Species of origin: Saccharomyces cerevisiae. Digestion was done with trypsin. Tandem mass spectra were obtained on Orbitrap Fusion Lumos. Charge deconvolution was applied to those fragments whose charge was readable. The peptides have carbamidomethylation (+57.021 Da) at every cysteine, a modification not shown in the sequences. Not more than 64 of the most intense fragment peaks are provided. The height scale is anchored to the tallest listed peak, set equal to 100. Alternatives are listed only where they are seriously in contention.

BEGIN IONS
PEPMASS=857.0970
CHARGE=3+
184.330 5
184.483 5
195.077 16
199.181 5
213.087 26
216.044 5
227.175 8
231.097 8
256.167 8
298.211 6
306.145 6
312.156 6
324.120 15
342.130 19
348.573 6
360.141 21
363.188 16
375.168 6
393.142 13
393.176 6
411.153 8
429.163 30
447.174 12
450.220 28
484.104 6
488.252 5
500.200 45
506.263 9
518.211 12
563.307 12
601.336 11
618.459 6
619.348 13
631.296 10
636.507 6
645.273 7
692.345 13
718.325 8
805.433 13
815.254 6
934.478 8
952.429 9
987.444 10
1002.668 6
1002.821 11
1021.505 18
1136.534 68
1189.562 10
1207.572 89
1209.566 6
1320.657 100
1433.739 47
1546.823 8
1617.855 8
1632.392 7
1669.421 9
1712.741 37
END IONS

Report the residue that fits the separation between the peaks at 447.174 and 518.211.
Spacing 71.037 -> alanine (A), residue mass 71.037.

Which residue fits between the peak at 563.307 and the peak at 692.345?
The match is glutamate (E): gap 129.038, residue mass 129.043.

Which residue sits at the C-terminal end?
Lysine, symbol K.

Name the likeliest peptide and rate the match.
{"[Acetyl]-STESALSYAALILADSEIEISSEK": 0.99}

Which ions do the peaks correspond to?
1320.657 (y12); 1207.572 (y11); 1433.739 (b14); 500.200 (b5-H2O); 429.163 (b4-H2O); 450.220 (y4); 213.087 (b2-H2O); 360.141 (b3); 342.130 (b3-H2O); 1021.505 (y9); 363.188 (y3); 805.433 (y7); 692.345 (y6); 518.211 (b5); 563.307 (y5); 447.174 (b4); 631.296 (b6); 1189.562 (y11-H2O); 952.429 (b9); 718.325 (b7); 934.478 (y8); 256.167 (int. AAL); 1617.855 (y15); 1546.823 (y14); 231.097 (b2); 227.175 (int. LI); 393.176 (int. SYAA); 298.211 (int. ALI); 306.145 (int. YAA); 199.181 (int. LI-CO)

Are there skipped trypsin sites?
No missed sites.

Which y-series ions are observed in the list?
y3, y4, y5, y6, y7, y8, y9, y11, y12, y14 and y15.

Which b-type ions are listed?
b2, b3, b4, b5, b6, b7, b9 and b14.

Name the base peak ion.
m/z 1320.657 is labelled y12, which refers to the last 12 residues (LADSEIEISSEK), charge 1+.